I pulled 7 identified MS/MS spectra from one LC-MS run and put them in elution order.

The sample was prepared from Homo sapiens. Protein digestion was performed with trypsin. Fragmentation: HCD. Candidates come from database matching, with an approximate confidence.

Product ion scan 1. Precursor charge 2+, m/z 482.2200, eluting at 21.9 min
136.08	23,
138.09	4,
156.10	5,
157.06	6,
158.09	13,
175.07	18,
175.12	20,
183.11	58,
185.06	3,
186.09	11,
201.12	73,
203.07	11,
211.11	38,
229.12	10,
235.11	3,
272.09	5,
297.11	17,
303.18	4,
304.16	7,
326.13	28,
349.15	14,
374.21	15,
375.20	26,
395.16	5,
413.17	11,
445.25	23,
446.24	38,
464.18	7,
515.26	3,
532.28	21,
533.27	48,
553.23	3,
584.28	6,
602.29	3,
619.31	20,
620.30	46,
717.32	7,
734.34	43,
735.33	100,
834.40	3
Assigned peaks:
* 157.06 = internal SS-H2O
* 158.09 = y1-NH3
* 175.07 = internal SS
* 175.12 = y1
* 185.06 = internal DS-H2O
* 201.12 = a2
* 203.07 = internal DS
* 211.11 = b2-H2O
* 229.12 = b2
* 304.16 = y2
* 326.13 = b3-H2O
* 375.20 = y3
* 413.17 = b4-H2O
* 446.24 = y4
* 515.26 = y5-H2O
* 533.27 = y5
* 602.29 = y6-H2O
* 620.30 = y6
* 717.32 = y7-H2O
* 735.33 = y7
* 834.40 = y8
Proposed sequence: EVDSSAAQ[Deamidated]R
Estimated confidence: near certain
Runners-up: none
Modified residues: deamidation on Q8; Elemental formula: C37H62N12O18; Precursor error: -5.2 ppm

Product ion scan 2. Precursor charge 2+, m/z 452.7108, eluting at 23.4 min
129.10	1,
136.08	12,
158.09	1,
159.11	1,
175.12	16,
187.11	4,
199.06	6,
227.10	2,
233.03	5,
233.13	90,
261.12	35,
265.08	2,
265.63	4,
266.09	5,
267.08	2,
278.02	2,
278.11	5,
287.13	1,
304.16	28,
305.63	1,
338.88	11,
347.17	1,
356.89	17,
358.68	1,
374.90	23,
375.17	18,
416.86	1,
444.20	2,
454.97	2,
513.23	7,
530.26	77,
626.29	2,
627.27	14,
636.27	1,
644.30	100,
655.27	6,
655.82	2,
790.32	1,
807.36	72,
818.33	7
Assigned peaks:
* 136.08 = Y immonium
* 158.09 = y1-NH3
* 175.12 = y1
* 227.10 = internal PE
* 233.13 = a2
* 261.12 = b2
* 265.63 = y4 2+
* 278.11 = internal YN
* 287.13 = y2-NH3
* 304.16 = y2
* 347.17 = a3
* 375.17 = b3
* 444.20 = precursor-NH3 2+
* 513.23 = y4-NH3
* 530.26 = y4
* 626.29 = y5-H2O
* 627.27 = y5-NH3
* 644.30 = y5
* 807.36 = y6
Proposed sequence: PYNPEER
Estimated confidence: near certain
Runners-up: none
Modified residues: none; Elemental formula: C39H57N11O14; Precursor error: -1.8 ppm

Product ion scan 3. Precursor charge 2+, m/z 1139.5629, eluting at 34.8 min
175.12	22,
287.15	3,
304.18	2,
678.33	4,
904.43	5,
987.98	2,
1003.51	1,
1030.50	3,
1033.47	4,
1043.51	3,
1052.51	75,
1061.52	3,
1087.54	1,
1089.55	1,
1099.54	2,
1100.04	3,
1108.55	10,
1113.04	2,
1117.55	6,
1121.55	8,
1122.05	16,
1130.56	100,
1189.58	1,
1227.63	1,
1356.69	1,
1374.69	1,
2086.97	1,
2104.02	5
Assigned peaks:
* 175.12 = y1
* 287.15 = b2-NH3
* 304.18 = b2
* 678.33 = b5
* 904.43 = b7
* 987.98 = y18 2+
* 1033.47 = b8
* 1043.51 = b19-H2O 2+
* 1052.51 = b19 2+
* 1089.55 = y11
* 1130.56 = precursor-H2O 2+
* 1189.58 = b9
* 1227.63 = y12-H2O
* 1356.69 = y13-H2O
* 1374.69 = y13
* 2086.97 = b19-NH3
* 2104.02 = b19
Proposed sequence: FRPYNPEERPTTAAGTSLDR
Estimated confidence: very likely
Runners-up: none
Modified residues: none; Elemental formula: C98H152N30O33; Precursor error: -1.1 ppm

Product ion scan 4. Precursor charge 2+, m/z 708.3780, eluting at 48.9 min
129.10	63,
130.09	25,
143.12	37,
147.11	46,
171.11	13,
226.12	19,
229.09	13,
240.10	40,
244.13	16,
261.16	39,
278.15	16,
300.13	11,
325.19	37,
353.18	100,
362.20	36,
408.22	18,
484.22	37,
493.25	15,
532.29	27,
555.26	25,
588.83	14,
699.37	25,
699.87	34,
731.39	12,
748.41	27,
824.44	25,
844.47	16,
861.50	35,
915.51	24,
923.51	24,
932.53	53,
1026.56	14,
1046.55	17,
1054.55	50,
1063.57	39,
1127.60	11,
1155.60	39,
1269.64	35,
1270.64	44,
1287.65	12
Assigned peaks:
* 129.10 = y1-H2O
* 130.09 = y1-NH3
* 147.11 = y1
* 240.10 = b2
* 244.13 = y2-NH3
* 261.16 = y2
* 325.19 = a3
* 353.18 = b3
* 362.20 = y3
* 484.22 = b4
* 493.25 = y4
* 532.29 = y9 2+
* 555.26 = b5
* 588.83 = y10 2+
* 699.37 = precursor-H2O 2+
* 699.87 = precursor-NH3 2+
* 731.39 = y6-NH3
* 748.41 = y6
* 824.44 = b7
* 844.47 = y7-NH3
* 861.50 = y7
* 915.51 = y8-NH3
* 923.51 = b8
* 932.53 = y8
* 1026.56 = a9
* 1046.55 = y9-NH3
* 1054.55 = b9
* 1063.57 = y9
* 1127.60 = a10
* 1155.60 = b10
* 1269.64 = b11
Proposed sequence: [Gln->pyro-Glu]-QQIMALRVMTNK
Estimated confidence: near certain
Runners-up: none
Modified residues: cyclisation to pyroglutamate on the N-terminus; Elemental formula: C60H106N18O17S2; Precursor error: -0.7 ppm

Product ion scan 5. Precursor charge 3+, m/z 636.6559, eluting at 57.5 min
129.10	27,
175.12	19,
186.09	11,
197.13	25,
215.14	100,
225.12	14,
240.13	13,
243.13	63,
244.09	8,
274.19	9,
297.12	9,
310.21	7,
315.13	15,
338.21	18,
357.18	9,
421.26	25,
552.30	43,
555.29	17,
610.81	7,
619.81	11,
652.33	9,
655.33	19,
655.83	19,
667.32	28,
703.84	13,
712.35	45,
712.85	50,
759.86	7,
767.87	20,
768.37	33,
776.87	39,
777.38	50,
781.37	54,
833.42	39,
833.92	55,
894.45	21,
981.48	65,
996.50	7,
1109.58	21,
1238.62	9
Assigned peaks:
* 175.12 = y1
* 186.09 = internal NA
* 215.14 = a2
* 225.12 = b2-H2O
* 243.13 = b2
* 244.09 = internal EN
* 274.19 = y2
* 297.12 = internal ENA-H2O
* 315.13 = internal ENA
* 338.21 = b3-H2O
* 357.18 = internal LEN
* 421.26 = y3
* 552.30 = y4
* 555.29 = y9 2+
* 610.81 = y10-H2O 2+
* 619.81 = y10 2+
* 652.33 = b6-H2O
* 655.33 = y11 2+
* 655.83 = y11 2+ iso1
* 667.32 = y5
* 703.84 = y12-NH3 2+
* 712.35 = y12 2+
* 712.85 = y12 2+ iso1
* 767.87 = y13-H2O 2+
* 768.37 = y13-NH3 2+
* 776.87 = y13 2+
* 777.38 = y13 2+ iso1
* 781.37 = y6
* 833.42 = y14 2+
* 833.92 = y14 2+ iso1
* 894.45 = y7
* 981.48 = y8
* 996.50 = b9-H2O
* 1109.58 = y9
* 1238.62 = y10
Proposed sequence: ELLENAEKSLNDMFVR
Estimated confidence: near certain
Runners-up: none
Modified residues: none; Elemental formula: C82H134N22O28S; Precursor error: +0.0 ppm

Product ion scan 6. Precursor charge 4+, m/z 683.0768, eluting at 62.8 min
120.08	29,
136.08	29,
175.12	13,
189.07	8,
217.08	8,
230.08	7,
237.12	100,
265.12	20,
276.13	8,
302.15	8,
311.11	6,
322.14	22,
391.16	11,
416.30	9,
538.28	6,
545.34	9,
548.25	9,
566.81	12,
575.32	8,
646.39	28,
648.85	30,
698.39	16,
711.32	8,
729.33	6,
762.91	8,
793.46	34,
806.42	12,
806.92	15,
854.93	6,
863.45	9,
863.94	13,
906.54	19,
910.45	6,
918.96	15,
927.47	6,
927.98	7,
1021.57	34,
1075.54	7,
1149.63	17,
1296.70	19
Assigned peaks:
* 120.08 = F immonium
* 136.08 = Y immonium
* 175.12 = y1
* 189.07 = internal GM
* 217.08 = internal SE
* 237.12 = a2
* 265.12 = b2
* 276.13 = internal FQ
* 302.15 = internal GML
* 311.11 = internal YM[Oxidation]
* 322.14 = b3
* 391.16 = internal FQD
* 416.30 = y3
* 545.34 = y4
* 548.25 = b5-H2O
* 566.81 = y9-NH3 2+
* 575.32 = y9 2+
* 646.39 = y5
* 648.85 = y10 2+
* 698.39 = y11 2+
* 711.32 = b6-H2O
* 729.33 = b6
* 762.91 = y12 2+
* 793.46 = y6
* 806.42 = y13 2+
* 806.92 = y13 2+ iso1
* 854.93 = y14-NH3 2+
* 863.45 = y14 2+
* 863.94 = y14 2+ iso1
* 906.54 = y7
* 918.96 = y15-NH3 2+
* 927.47 = y15 2+
* 927.98 = y15 2+ iso1
* 1021.57 = y8
* 1149.63 = y9
* 1296.70 = y10
Proposed sequence: TYGMLYM[Oxidation]QNSEVFQDLFTELKR
Estimated confidence: near certain
Runners-up: none
Modified residues: oxidation on M7; Elemental formula: C122H185N29O38S2; Precursor error: -3.5 ppm

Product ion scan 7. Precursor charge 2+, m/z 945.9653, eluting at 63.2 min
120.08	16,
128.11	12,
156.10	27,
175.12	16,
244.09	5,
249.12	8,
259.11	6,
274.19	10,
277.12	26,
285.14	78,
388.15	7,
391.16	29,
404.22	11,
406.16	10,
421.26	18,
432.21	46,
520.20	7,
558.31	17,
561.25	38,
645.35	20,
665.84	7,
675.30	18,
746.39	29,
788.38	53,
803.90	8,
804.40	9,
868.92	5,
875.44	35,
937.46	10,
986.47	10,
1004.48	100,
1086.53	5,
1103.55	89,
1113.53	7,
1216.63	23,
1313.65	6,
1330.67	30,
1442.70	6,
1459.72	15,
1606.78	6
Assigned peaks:
* 120.08 = F immonium
* 128.11 = a1
* 156.10 = b1
* 175.12 = y1
* 244.09 = internal EN
* 249.12 = internal EF-CO
* 259.11 = internal EF-H2O
* 274.19 = y2
* 277.12 = internal EF
* 285.14 = b2
* 388.15 = internal EFE-H2O
* 391.16 = internal FEN
* 404.22 = a3
* 406.16 = internal EFE
* 421.26 = y3
* 432.21 = b3
* 520.20 = internal EFEN
* 558.31 = y4
* 561.25 = b4
* 645.35 = y5
* 665.84 = y11 2+
* 675.30 = b5
* 746.39 = y6
* 788.38 = b6
* 803.90 = y13 2+
* 804.40 = y13 2+ iso1
* 875.44 = y7
* 937.46 = precursor-NH3 2+
* 986.47 = y8-H2O
* 1004.48 = y8
* 1103.55 = y9
* 1216.63 = y10
* 1313.65 = y11-NH3
* 1330.67 = y11
* 1442.70 = y12-NH3
* 1459.72 = y12
* 1606.78 = y13
Proposed sequence: [Acetyl]-LEFENLVEETSHFVR
Estimated confidence: near certain
Runners-up: none
Modified residues: acetylation on the N-terminus; Elemental formula: C85H127N21O28; Precursor error: +0.1 ppm